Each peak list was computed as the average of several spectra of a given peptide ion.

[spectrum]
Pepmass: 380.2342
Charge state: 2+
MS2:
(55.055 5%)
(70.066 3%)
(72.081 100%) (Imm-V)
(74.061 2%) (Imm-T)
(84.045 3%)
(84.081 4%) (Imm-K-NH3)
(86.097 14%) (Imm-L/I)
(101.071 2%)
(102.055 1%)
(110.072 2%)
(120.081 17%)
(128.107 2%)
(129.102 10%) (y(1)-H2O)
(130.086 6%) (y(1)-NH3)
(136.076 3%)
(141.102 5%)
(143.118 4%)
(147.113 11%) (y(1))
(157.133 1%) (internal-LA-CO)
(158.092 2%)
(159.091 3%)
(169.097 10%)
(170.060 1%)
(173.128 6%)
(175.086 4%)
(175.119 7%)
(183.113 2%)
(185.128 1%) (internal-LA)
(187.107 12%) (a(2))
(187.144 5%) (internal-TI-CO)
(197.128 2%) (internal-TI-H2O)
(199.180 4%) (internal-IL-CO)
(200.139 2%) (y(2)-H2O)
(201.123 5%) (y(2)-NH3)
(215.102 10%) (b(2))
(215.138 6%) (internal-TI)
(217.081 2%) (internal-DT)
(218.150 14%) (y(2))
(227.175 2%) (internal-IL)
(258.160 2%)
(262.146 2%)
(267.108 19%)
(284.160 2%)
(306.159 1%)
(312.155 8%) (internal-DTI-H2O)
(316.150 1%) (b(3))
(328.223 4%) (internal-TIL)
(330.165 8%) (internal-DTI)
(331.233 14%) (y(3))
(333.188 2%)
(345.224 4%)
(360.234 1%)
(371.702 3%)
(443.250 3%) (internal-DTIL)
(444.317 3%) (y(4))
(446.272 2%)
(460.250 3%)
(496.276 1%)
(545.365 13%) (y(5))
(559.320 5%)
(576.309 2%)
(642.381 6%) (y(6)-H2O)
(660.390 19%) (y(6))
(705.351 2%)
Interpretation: VDTILAK
Confidence in the match: firm
Could also be: nothing close
Molecular formula: C34H62N8O11
Theoretical neutral mass: 758.4538 Da
Share of listed intensity explained: 69%
Backbone bonds with an ion: 6 of 6
Protein match: Iron uptake system component EfeO (efeO, P0AB24)
Protein positions: 327-333
Organism: Escherichia coli
Order not fixed by the main ion series: none

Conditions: The sample analysed here came from Escherichia coli. These are HCD spectra.